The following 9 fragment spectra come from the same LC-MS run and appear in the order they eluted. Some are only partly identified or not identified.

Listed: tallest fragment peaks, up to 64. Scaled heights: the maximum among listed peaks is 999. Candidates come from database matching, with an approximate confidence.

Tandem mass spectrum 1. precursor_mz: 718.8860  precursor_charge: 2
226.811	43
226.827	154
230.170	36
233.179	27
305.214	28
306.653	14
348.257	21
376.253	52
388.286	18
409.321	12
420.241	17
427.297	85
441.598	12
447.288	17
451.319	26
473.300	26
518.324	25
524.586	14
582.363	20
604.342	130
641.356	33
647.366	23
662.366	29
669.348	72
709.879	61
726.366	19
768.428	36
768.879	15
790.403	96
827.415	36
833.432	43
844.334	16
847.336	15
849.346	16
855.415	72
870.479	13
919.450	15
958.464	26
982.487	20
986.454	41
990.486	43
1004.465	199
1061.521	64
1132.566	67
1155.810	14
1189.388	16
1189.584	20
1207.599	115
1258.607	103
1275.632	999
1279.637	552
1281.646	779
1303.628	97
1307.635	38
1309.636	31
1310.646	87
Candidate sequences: {"[TMTpro]-AAAEGEMK[TMTpro] and a sodium ion in place of a proton (+21.982 Da), position not fixed by the fragments": 0.40}
Fragment ions: [(305.214, "intact tag"), (348.257, "a1"), (376.253, "b1"), (447.288, "b2"), (451.319, "y1"), (518.324, "b3"), (582.363, "y2"), (641.356, "a4"), (669.348, "b4"), (709.879, "precursor-H2O++"), (726.366, "b5"), (768.428, "y4"), (827.415, "a6"), (855.415, "b6"), (919.450, "y5"), (958.464, "a7"), (986.454, "b7"), (990.486, "y6"), (1061.521, "y7")]

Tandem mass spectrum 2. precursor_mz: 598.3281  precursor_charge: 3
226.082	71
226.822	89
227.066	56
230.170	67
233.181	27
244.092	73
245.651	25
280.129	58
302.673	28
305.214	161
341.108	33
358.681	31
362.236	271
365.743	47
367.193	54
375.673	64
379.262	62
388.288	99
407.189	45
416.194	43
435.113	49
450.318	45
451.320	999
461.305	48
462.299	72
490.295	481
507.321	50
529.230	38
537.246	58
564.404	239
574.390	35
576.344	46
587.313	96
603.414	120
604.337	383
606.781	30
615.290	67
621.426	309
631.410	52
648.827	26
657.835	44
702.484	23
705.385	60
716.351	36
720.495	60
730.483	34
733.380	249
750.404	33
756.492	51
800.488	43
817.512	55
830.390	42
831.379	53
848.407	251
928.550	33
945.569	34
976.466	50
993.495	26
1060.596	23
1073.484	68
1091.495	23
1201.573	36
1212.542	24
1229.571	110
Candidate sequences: {"[TMTpro]-GQNEDQN[Ammonia-loss]VGIK[TMTpro]": 0.75}
Fragment ions: [(226.082, "internal-QN[Ammonia-loss]"), (244.092, "internal-NE"), (305.214, "intact tag"), (341.108, "internal-DQN[Ammonia-loss]"), (362.236, "b1"), (451.320, "y1"), (462.299, "a2"), (490.295, "b2"), (564.404, "y2"), (576.344, "a3"), (587.313, "b3-NH3"), (603.414, "y3-H2O"), (604.337, "b3"), (621.426, "y3"), (702.484, "y4-H2O"), (705.385, "a4"), (716.351, "b4-NH3"), (720.495, "y4"), (733.380, "b4"), (800.488, "y5-NH3"), (817.512, "y5"), (830.390, "b5-H2O"), (831.379, "b5-NH3"), (848.407, "b5"), (928.550, "y6-NH3"), (945.569, "y6"), (976.466, "b6"), (1060.596, "y7"), (1073.484, "b7"), (1201.573, "a9"), (1212.542, "b9-NH3"), (1229.571, "b9")]

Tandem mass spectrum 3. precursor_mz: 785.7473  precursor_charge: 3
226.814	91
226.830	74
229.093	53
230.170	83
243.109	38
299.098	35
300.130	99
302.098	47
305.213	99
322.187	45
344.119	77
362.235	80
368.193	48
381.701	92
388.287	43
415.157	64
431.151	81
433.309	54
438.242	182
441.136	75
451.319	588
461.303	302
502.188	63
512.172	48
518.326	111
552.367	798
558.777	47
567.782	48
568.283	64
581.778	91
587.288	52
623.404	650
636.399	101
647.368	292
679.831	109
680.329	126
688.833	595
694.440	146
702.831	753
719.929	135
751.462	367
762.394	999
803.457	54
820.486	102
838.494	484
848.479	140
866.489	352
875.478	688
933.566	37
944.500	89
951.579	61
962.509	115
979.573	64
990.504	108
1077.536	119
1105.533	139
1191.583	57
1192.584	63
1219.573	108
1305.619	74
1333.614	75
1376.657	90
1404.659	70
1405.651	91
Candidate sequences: {"[TMTpro]-GVGEDISDGGNAIS[Formyl]GAATK[TMTpro]": 0.65, "[TMTpro]-GVGEDIS[Formyl]DGGNAISGAATK[TMTpro]": 0.15}
Fragment ions, taking the likeliest candidate: [(229.093, "internal-GGN"), (243.109, "internal-GNA"), (300.130, "internal-GGNA"), (302.098, "internal-GED"), (305.213, "intact tag"), (344.119, "internal-DGGN"), (362.235, "b1"), (433.309, "a2"), (451.319, "y1"), (461.303, "b2"), (518.326, "b3"), (552.367, "y2"), (623.404, "y3"), (647.368, "b4"), (694.440, "y4"), (751.462, "y5"), (762.394, "b5"), (848.479, "y6-H2O"), (866.489, "y6"), (875.478, "b6"), (944.500, "b7-H2O"), (962.509, "b7"), (979.573, "y7"), (1077.536, "b8"), (1191.583, "b10"), (1192.584, "b10 13C"), (1305.619, "b11"), (1376.657, "b12")]

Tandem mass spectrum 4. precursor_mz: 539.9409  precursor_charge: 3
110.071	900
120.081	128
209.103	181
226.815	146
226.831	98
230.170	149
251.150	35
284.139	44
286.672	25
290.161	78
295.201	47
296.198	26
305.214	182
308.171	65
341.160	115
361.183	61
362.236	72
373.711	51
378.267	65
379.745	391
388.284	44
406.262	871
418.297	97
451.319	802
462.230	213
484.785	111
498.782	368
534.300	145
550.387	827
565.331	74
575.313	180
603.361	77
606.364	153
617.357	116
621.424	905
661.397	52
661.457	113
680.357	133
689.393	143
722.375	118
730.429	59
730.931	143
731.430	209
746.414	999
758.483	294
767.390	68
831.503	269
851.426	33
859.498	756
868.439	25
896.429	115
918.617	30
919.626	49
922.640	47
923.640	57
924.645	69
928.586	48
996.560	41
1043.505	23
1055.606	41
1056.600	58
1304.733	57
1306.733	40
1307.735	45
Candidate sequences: {"[TMTpro]-PYDSEFITGER": 0.90}
Fragment ions: [(120.081, "imm F"), (305.214, "intact tag"), (361.183, "y3"), (462.230, "y4"), (565.331, "b2"), (575.313, "y5"), (680.357, "b3"), (722.375, "y6"), (767.390, "b4"), (851.426, "y7"), (868.439, "a5"), (896.429, "b5"), (1043.505, "b6")]

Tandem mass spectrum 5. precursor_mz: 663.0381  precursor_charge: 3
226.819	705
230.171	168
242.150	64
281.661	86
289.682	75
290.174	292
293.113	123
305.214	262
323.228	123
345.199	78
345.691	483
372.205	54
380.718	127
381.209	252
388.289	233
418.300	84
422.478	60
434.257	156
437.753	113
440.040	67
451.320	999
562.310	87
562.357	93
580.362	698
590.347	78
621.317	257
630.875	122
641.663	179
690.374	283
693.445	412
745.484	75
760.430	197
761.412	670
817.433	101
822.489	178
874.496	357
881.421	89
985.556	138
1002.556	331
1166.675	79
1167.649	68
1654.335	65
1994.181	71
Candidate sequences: {"[TMTpro]-Q[Deamidated]QQALQYELEK[TMTpro]": 0.98}
Fragment ions: [(242.150, "internal-LQ"), (293.113, "internal-YE"), (305.214, "intact tag"), (434.257, "b1"), (451.320, "y1"), (562.310, "b2"), (562.357, "y2-H2O"), (580.362, "y2"), (690.374, "b3"), (693.445, "y3"), (761.412, "b4"), (822.489, "y4"), (874.496, "b5"), (985.556, "y5"), (1002.556, "b6")]

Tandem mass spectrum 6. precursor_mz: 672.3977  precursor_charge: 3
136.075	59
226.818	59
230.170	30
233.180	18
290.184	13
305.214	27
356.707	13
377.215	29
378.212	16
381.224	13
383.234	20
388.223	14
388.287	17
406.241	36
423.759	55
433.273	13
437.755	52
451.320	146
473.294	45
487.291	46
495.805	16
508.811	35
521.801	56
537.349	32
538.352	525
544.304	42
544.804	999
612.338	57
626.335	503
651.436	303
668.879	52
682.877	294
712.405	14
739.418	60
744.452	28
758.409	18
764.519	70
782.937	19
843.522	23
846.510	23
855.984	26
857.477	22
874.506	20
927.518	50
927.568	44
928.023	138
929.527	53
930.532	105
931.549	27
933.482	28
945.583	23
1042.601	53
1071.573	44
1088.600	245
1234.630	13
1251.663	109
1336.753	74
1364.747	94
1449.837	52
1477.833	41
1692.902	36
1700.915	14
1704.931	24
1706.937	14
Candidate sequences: {"[TMTpro]-RAQS[Formyl]VVDYLISK[TMTpro]": 0.85}
Fragment ions: [(136.075, "imm Y"), (305.214, "intact tag"), (388.223, "b4++"), (437.755, "b5++"), (451.320, "y1"), (487.291, "b6++"), (538.352, "y2"), (544.804, "b7++"), (626.335, "b8++"), (651.436, "y3"), (682.877, "b9++"), (739.418, "b10++"), (758.409, "b4-NH3"), (764.519, "y4"), (782.937, "b11++"), (846.510, "a5"), (857.477, "b5-NH3"), (874.506, "b5"), (1042.601, "y6"), (1071.573, "b7-NH3"), (1088.600, "b7"), (1234.630, "b8-NH3"), (1251.663, "b8"), (1336.753, "a9"), (1364.747, "b9"), (1449.837, "a10"), (1477.833, "b10")]

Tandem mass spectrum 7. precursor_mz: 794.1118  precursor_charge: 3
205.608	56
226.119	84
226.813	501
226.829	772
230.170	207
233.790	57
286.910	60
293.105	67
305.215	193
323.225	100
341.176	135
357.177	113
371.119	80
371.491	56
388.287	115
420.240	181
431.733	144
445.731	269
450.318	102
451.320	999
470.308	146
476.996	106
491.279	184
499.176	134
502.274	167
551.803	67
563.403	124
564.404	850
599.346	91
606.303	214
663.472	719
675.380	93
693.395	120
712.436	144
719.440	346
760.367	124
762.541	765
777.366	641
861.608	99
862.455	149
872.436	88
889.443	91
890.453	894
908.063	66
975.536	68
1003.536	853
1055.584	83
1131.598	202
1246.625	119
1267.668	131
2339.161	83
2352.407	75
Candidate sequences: {"[TMTpro]-DAN[Deamidated]GNILQDGDTVVVIK[TMTpro]": 0.98}
Fragment ions: [(305.215, "intact tag"), (357.177, "internal-LQD"), (420.240, "b1"), (451.320, "y1"), (491.279, "b2"), (564.404, "y2"), (606.303, "b3"), (663.472, "y3"), (762.541, "y4"), (777.366, "b5"), (861.608, "y5"), (862.455, "a6"), (872.436, "b6-H2O"), (890.453, "b6"), (975.536, "a7"), (1003.536, "b7"), (1131.598, "b8"), (1246.625, "b9")]

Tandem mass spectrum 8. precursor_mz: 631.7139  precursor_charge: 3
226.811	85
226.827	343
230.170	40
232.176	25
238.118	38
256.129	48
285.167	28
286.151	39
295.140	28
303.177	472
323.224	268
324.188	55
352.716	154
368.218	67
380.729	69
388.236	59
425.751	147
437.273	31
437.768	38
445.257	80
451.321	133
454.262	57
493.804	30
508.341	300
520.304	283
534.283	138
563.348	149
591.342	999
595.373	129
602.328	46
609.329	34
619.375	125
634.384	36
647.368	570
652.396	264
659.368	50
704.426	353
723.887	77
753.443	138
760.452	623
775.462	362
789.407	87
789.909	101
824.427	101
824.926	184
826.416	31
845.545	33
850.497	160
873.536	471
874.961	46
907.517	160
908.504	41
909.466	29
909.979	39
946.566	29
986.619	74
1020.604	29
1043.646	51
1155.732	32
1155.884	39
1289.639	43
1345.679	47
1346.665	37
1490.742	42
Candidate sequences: {"[TMTpro]-S[Formyl]NILLIGPTGSGK[TMTpro]": 0.90}
Fragment ions: [(238.118, "internal-GPT-H2O"), (256.129, "internal-GPT"), (368.218, "y5-H2O++"), (425.751, "y6++"), (445.257, "y7-H2O++"), (451.321, "y1"), (454.262, "y7++"), (508.341, "y2"), (534.283, "b2"), (595.373, "y3"), (619.375, "a3"), (634.384, "y4-H2O"), (647.368, "b3"), (652.396, "y4"), (753.443, "y5"), (760.452, "b4"), (845.545, "a5"), (850.497, "y6"), (873.536, "b5"), (907.517, "y7"), (986.619, "b6"), (1020.604, "y8"), (1043.646, "b7")]

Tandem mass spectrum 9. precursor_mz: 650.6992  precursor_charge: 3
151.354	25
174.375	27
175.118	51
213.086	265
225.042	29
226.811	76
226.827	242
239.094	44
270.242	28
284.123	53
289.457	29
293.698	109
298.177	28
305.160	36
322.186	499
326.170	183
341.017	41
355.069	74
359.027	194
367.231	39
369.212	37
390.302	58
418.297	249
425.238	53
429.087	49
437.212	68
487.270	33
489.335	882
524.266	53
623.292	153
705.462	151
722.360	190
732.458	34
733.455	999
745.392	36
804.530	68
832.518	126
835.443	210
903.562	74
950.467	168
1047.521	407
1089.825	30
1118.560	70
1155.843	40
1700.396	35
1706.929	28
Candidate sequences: {"[TMTpro]-LAPFVAPDIVWDFR": 0.99}
Fragment ions: [(175.118, "y1"), (213.086, "internal-PD"), (284.123, "internal-APD"), (305.160, "y2-NH3"), (322.186, "y2"), (326.170, "internal-PDI"), (390.302, "a1"), (418.297, "b1"), (425.238, "internal-PDIV"), (437.212, "y3"), (489.335, "b2"), (524.266, "y8++"), (623.292, "y4"), (705.462, "a4"), (722.360, "y5"), (733.455, "b4"), (804.530, "a5"), (832.518, "b5"), (835.443, "y6"), (903.562, "b6"), (950.467, "y7"), (1047.521, "y8"), (1118.560, "y9")]

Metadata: Peptides were produced with trypsin as the protease. The instrument was Orbitrap Fusion Lumos.